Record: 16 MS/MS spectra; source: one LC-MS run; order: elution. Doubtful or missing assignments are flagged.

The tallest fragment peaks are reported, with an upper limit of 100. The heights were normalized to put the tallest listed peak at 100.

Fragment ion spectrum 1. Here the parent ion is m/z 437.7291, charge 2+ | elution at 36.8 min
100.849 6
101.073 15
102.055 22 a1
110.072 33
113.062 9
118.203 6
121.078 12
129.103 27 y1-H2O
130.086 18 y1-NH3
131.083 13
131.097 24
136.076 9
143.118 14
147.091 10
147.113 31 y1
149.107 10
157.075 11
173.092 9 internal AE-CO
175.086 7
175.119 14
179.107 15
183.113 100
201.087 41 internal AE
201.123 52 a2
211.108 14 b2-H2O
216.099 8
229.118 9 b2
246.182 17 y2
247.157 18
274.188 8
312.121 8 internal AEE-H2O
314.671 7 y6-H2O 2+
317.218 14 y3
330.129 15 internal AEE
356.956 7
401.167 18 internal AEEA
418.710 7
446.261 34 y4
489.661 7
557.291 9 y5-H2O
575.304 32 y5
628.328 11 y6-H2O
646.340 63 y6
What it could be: {"EVAEEAVK": "98%"}

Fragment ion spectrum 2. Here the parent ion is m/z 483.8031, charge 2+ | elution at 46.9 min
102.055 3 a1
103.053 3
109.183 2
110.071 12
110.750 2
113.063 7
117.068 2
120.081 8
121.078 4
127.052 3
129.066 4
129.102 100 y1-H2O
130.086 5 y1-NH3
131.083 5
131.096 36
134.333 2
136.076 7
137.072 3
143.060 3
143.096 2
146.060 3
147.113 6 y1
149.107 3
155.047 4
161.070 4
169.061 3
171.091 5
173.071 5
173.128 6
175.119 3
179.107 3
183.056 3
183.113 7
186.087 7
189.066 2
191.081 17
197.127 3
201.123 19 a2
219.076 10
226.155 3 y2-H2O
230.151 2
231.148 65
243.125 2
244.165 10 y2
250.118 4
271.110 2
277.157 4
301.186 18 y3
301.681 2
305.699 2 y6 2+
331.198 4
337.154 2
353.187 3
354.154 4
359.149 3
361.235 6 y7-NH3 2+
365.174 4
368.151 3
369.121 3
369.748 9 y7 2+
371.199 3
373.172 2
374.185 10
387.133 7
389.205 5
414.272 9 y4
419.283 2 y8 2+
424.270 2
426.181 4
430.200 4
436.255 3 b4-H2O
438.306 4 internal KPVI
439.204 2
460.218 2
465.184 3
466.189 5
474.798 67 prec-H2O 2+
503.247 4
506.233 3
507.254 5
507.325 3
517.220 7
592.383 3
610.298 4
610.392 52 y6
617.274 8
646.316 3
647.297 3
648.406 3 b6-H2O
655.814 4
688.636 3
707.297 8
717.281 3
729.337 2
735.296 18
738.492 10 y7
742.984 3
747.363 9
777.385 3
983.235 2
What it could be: {"EVKPVIGPK": "95%"}

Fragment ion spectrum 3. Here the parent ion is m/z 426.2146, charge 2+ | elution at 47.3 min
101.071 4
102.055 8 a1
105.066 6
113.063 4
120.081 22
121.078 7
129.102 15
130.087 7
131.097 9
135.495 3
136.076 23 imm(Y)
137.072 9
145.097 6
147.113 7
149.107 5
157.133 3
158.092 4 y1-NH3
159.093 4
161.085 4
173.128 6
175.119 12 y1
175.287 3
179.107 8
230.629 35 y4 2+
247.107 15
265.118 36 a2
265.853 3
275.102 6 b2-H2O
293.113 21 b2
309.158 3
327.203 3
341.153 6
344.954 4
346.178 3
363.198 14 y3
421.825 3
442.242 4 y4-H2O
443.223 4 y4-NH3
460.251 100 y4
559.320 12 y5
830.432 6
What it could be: {"EYVPSTR": "75%"}

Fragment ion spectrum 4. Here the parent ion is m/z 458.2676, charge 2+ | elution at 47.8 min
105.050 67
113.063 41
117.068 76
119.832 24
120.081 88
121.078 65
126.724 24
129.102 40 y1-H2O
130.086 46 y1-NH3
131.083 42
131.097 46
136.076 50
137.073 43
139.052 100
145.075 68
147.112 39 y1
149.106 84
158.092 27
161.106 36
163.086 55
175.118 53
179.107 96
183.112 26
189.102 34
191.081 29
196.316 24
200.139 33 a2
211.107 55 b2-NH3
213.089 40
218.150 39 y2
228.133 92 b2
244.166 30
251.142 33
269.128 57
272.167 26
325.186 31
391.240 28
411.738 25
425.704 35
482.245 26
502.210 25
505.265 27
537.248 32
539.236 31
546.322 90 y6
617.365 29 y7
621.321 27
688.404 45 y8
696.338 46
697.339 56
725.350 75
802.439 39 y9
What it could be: {"LNAAGSAIAK": "95%"}

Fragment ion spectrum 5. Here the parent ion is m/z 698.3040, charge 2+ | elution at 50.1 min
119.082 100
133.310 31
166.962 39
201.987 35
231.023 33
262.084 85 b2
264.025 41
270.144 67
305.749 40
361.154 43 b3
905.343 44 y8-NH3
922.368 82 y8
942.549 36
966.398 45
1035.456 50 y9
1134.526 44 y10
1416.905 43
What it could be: {"TC[Carbamidomethyl]VLNDNTNC[Carbamidomethyl]GK": "90%"}

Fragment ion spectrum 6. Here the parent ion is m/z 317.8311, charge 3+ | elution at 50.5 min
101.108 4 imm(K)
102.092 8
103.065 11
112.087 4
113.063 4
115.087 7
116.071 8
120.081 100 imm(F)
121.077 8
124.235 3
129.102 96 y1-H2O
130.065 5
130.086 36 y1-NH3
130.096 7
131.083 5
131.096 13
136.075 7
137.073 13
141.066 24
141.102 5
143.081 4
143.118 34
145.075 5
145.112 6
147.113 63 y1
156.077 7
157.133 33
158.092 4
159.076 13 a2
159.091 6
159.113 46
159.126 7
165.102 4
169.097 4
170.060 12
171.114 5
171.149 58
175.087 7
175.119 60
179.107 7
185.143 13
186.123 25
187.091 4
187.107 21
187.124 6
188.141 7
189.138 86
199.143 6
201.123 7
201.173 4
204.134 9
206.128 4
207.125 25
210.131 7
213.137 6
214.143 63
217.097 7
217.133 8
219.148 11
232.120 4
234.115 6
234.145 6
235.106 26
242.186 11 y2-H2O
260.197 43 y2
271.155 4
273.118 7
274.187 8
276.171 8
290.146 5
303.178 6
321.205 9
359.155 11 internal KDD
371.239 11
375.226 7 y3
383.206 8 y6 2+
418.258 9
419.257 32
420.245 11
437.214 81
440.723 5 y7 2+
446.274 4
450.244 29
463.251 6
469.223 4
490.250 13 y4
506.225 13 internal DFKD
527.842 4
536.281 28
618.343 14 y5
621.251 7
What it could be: {"ADFKDDIK": "99%"}

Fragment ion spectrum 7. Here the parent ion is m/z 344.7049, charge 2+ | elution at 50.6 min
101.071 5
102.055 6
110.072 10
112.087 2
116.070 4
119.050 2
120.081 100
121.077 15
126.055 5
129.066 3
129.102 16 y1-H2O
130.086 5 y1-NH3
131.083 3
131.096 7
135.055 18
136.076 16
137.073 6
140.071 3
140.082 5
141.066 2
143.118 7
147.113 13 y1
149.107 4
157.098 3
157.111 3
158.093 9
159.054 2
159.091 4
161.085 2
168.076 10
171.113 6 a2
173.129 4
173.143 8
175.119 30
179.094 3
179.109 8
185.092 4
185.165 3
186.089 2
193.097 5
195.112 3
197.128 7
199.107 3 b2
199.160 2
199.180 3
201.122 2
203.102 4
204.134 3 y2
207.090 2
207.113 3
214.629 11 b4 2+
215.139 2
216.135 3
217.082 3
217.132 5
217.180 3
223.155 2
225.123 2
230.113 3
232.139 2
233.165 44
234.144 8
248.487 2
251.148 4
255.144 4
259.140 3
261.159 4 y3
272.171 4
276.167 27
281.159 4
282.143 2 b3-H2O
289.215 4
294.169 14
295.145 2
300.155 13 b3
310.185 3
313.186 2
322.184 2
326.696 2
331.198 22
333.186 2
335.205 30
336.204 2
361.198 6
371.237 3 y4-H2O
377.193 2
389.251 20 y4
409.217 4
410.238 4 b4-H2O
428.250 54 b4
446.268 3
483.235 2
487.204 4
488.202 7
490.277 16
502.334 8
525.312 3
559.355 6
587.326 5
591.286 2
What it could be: {"TPTKGGK": "40%"}

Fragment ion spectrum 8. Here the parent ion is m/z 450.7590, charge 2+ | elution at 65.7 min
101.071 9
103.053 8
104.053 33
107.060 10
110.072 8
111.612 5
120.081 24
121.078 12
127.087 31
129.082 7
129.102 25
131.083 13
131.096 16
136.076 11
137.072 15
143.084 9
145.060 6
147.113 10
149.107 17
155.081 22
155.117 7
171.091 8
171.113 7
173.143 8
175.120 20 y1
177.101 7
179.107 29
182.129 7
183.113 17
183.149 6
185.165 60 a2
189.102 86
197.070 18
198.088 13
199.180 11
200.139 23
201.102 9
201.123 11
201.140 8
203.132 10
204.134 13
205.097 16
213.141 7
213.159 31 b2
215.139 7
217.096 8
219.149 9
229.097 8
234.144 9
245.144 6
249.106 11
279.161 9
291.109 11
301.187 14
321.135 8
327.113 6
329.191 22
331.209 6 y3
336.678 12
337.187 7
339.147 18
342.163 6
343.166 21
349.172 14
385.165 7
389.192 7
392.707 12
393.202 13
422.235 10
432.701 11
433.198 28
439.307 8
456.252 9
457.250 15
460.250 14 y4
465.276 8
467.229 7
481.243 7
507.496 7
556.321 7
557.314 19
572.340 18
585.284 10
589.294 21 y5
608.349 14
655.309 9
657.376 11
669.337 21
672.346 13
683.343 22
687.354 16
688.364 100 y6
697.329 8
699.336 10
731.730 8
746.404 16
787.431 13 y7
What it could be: {"IVVEEGVR": "90%"}

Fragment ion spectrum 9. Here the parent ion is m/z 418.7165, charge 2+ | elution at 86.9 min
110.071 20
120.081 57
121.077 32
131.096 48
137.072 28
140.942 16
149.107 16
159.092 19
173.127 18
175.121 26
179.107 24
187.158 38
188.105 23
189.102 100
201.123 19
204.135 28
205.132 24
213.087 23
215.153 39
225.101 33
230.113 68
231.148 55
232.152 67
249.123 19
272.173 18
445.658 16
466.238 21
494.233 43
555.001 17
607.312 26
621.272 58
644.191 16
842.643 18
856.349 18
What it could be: no confident match

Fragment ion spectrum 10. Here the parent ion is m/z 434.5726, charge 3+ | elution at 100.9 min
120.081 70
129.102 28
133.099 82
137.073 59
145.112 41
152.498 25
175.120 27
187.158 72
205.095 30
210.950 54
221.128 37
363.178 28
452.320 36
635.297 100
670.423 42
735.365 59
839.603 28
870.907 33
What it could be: unidentified

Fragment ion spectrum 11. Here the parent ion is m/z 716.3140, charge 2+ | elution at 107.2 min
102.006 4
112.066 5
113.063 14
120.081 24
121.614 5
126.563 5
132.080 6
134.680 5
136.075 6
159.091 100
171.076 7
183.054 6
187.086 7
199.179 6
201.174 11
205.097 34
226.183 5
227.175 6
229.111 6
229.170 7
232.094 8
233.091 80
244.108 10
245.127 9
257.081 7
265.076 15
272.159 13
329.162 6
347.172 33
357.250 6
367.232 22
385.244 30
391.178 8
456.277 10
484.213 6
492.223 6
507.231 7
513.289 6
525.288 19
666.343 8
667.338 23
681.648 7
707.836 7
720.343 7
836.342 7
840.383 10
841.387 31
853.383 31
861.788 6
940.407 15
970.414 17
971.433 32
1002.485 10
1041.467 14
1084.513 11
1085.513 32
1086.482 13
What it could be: no reliable match

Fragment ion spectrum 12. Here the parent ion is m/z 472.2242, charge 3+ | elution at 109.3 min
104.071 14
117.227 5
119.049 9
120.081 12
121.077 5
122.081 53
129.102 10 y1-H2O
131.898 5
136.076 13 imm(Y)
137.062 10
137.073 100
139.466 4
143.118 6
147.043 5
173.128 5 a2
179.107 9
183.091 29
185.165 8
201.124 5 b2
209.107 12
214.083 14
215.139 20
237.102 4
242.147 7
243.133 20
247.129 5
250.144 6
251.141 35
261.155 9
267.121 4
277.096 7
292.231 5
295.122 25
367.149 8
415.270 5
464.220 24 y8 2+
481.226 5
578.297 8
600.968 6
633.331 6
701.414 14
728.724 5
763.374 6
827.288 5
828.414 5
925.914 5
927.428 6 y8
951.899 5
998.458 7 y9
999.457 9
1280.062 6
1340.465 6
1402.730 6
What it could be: {"SLSEATGC[Carbamidomethyl]EIYGK": "40%"}

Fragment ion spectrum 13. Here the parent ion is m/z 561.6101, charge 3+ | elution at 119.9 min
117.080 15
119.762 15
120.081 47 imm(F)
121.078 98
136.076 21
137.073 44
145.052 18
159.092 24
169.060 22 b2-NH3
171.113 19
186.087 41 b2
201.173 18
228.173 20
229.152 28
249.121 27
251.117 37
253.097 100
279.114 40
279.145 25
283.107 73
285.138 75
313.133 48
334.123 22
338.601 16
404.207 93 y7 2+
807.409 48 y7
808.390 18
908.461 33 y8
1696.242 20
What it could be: {"ANFDDVLTPPDHVSR": "60%"}

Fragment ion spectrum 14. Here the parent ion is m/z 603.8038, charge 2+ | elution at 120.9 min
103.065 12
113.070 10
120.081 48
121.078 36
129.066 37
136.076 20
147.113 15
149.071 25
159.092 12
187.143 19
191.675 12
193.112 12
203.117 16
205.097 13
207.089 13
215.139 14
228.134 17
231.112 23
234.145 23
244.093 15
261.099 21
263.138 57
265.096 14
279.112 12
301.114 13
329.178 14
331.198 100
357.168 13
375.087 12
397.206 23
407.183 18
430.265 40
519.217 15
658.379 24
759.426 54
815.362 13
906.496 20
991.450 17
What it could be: none found

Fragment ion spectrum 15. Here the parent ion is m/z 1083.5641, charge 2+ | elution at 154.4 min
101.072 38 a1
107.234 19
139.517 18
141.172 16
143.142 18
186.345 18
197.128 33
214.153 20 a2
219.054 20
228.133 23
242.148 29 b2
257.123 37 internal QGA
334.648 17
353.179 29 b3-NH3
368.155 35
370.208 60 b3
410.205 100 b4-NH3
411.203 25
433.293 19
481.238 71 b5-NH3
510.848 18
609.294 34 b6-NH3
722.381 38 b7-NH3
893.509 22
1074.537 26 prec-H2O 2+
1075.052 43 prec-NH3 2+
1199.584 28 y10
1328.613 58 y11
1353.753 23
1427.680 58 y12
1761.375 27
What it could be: {"QLQGAQLVEGDIYNYEVVK": "90%"}

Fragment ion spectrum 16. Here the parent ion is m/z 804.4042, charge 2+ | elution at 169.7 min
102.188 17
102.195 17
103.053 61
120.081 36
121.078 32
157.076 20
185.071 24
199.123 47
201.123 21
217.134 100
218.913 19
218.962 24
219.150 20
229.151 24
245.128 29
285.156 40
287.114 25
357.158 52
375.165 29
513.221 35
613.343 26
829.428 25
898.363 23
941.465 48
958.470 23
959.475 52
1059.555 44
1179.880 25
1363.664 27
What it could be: none found

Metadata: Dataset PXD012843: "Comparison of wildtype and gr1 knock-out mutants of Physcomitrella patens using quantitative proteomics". Origin (species): Physcomitrium patens. Sample conditions: material: protonema; treatment: low light; mixed genotypes: wild type background (plastid roGFP2 sensor line) and gr1 knockout. The protease used was trypsin. MS instrument: Q Exactive | fragmentation: HCD.